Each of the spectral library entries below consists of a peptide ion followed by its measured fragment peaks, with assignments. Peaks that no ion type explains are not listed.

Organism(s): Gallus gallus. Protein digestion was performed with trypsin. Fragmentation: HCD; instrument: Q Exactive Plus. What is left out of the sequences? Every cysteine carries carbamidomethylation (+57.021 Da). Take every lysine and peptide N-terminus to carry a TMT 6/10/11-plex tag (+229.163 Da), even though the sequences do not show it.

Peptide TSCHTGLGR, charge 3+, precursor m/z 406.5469
110.071; 100 [immonium H]
112.087; 4 [immonium R-NH3]
133.043; 5 [immonium C(cam)]
158.092; 8 [y1-NH3]
175.119; 20 [y1]
215.114; 7 [y2-NH3]
230.170; 11 [cleaved tag]
232.140; 4 [y2]
311.674; 6 [y6-H2O++]
331.218; 7 [b1]
345.225; 5 [y3]
400.543; 22 [p-H2O+++]
402.246; 25 [y4]
408.697; 3 [b5++]
418.249; 11 [b2]
428.205; 4 [b6-H2O++]
485.282; 3 [y5-H2O]
503.293; 23 [y5]
550.285; 19 [a3]
578.280; 25 [b3]
622.340; 4 [y6-H2O]
640.348; 4 [y6]
Estimated confidence: secure, 99%

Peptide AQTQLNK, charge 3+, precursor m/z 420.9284
101.071; 22 [immonium Q]
230.170; 100 [cleaved tag]
273.211; 8 [a1]
301.207; 43 [b1]
376.275; 65 [y1]
401.271; 9 [a2]
429.265; 56 [b2]
473.289; 20 [y2-NH3]
490.317; 86 [y2]
502.323; 9 [a3]
512.302; 26 [b3-H2O]
530.312; 27 [b3]
603.403; 38 [y3]
630.376; 12 [a4]
658.370; 28 [b4]
Estimated confidence: secure, 99%